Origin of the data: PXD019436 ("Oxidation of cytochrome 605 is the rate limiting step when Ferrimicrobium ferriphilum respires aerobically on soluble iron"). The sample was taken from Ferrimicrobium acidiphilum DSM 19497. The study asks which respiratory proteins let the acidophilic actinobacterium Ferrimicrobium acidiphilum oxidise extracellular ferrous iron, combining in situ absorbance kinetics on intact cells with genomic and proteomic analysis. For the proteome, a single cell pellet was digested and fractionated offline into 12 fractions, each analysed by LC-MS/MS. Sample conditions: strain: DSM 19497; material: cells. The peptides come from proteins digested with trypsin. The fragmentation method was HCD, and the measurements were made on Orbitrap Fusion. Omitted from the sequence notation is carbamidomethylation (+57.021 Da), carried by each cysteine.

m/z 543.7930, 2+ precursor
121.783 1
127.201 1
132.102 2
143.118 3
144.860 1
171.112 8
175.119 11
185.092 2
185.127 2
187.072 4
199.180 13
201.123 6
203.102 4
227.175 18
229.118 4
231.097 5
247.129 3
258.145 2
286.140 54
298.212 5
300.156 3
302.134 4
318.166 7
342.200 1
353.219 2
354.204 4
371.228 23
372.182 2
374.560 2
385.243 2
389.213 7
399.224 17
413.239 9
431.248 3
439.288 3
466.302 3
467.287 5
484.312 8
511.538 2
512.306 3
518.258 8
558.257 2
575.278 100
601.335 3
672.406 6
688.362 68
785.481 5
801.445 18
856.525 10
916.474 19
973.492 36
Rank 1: LGDLLGEVDR, probability 0.99
Mods: none | Precursor mass error: -0.2 ppm | Explained intensity: 83% | Protein match: assimilatory sulfite reductase (ferredoxin) (cysI, A0A0D8FR12) | Neutral mass: 1085.571 Da
Annotation: a2 at 143.118, b2 at 171.112, y1 at 175.119, int GE at 187.072, int LL-CO at 199.180, int DL-CO at 201.123, int LL at 227.175, int DL at 229.118, a3 at 258.145, b3 at 286.140, int LGE at 300.156, int DLL at 342.200, a4 at 371.228, y3 at 389.213, b4 at 399.224, int LLGE at 413.239, a5 at 484.312, b5 at 512.306, y4 at 518.258, y5-NH3 at 558.257, y5 at 575.278, y6 at 688.362, y7 at 801.445, y8 at 916.474, y9 at 973.492